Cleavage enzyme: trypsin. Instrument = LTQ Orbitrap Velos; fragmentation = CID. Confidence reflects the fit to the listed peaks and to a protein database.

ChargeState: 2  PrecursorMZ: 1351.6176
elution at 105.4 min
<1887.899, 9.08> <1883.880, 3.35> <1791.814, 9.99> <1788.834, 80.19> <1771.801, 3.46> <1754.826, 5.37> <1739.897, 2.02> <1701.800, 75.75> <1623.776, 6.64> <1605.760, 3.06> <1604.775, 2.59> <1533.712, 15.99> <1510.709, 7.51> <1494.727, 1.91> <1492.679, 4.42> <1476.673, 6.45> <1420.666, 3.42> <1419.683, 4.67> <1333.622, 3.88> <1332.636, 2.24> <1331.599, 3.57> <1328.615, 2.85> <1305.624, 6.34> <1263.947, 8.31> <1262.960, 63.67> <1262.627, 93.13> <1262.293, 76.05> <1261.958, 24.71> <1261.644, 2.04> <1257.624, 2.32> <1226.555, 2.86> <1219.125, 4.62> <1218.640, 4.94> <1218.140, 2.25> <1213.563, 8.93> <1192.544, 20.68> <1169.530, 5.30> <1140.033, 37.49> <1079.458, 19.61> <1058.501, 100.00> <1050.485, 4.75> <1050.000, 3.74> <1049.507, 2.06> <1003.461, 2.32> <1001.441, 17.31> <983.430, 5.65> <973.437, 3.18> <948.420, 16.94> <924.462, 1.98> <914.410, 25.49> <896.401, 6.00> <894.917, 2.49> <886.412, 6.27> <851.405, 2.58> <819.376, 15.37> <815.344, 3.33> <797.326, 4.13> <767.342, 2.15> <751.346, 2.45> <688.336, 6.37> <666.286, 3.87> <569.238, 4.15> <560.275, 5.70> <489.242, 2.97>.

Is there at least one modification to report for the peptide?
The answer is no.

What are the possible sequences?
EFFYPMVSPAGGNILMEMQAEAGGR (very strong, 99%)

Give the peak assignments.
y5 489.242, y6 560.275, y7 688.336, y8 819.376, y9 948.420, y10 1079.458, y11 1192.544, y12 1305.624, y15 1533.712, y17 1701.800, y17++ 851.405, y18 1788.834, y18++ 894.917, y19 1887.899, y21++ 1058.501, y22++ 1140.033, y23++ 1213.563, b6 815.344, b7 914.410, b8 1001.441, b10 1169.530, b11 1226.555, b14 1510.709, b15 1623.776, b16 1754.826, b17 1883.880, y18-NH3 1771.801, y18-NH3++ 886.412, b4-H2O 569.238, b5-H2O 666.286, b6-H2O 797.326, b7-H2O 896.401, b8-H2O 983.430, b14-H2O 1492.679, b15-H2O 1605.760

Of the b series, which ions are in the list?
b6, b7, b8, b10, b11, b14, b15, b16 and b17.